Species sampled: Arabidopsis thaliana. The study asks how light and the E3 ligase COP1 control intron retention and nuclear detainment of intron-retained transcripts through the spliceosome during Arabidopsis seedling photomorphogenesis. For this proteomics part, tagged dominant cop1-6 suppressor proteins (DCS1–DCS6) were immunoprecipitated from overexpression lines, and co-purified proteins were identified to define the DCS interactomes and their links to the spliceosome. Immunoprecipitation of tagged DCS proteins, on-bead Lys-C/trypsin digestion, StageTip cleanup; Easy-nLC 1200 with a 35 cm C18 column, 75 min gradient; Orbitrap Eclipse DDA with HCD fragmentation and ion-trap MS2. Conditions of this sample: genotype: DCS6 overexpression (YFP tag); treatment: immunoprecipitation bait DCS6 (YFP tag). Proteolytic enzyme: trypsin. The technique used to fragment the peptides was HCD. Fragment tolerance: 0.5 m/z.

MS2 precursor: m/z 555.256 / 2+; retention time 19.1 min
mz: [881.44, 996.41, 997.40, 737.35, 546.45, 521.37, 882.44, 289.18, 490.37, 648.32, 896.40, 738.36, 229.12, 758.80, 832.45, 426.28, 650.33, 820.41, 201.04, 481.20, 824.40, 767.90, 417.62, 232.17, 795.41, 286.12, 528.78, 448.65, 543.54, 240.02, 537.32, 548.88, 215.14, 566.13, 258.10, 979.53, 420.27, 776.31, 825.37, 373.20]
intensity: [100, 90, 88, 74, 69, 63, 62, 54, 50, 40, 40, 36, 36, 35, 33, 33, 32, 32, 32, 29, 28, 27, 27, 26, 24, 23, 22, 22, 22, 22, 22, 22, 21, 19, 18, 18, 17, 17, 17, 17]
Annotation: {"232.17": "y2", "420.27": "y4", "521.37": "y5", "650.33": "y6", "737.35": "y7", "824.40": "y8", "881.44": "y9", "996.41": "y10", "229.12": "b2", "286.12": "b3", "373.20": "b4", "215.14": "y2-NH3", "201.04": "a2", "258.10": "a3", "546.45": "parent-H2O²⁺", "738.36": "y7+i", "825.37": "y8+i", "882.44": "y9+i"}
First choice: LDGSSETTSGR
Confidence: very strong, 99%
Theoretical neutral mass: 1108.4996 Da | Neutral mass: 1108.497 Da | Order not fixed by the main ion series: T8-S9, G10-R11